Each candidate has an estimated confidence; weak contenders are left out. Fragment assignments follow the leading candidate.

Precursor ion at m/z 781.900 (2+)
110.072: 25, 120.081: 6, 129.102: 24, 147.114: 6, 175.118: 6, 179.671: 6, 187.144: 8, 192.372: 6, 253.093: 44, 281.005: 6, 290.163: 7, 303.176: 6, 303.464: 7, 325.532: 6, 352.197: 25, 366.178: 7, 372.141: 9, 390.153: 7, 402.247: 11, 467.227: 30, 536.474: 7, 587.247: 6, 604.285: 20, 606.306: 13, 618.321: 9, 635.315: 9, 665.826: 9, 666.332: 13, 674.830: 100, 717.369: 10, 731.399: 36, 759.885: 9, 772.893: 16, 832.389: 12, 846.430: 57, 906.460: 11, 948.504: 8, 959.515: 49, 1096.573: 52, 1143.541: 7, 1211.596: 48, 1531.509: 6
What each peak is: immonium H 110.072 | y1 175.118 | a2 187.144 | int. HD 253.093 | y3 303.176 | b3 352.197 | int. IHD 366.178 | int. HDH 390.153 | y4 402.247 | b4 467.227 | b5 604.285 | y11^2 606.306 | y6 618.321 | y12-H2O^2 665.826 | b12^2 666.332 | y12^2 674.830 | b6 717.369 | y7 731.399 | parent-H2O^2 772.893 | b7 832.389 | y8 846.430 | y9 959.515 | y10 1096.573 | b10-H2O 1143.541 | y11 1211.596
Best match: TIHDHIDLSEVAGR
Confidence: near certain
Formula: C66H107N21O23 | Intensity explained: 82% | Bonds covered: 11 of 13 | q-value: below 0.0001 | Protein match: Ribonuclease (BATR1942_07150, A0ABM5LWV3) | Location: 264-277 | Order not fixed by the main ion series: T1-I2, S9-E10

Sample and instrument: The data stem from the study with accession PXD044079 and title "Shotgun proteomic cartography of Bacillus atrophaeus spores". Origin (species): Bacillus atrophaeus ATCC 9372. Experimental condition: strain: ATCC 9372; material: spores; extract: SDS-PAGE single band, trypsin digest. The sample was digested using trypsin. Data acquired on Q Exactive HF.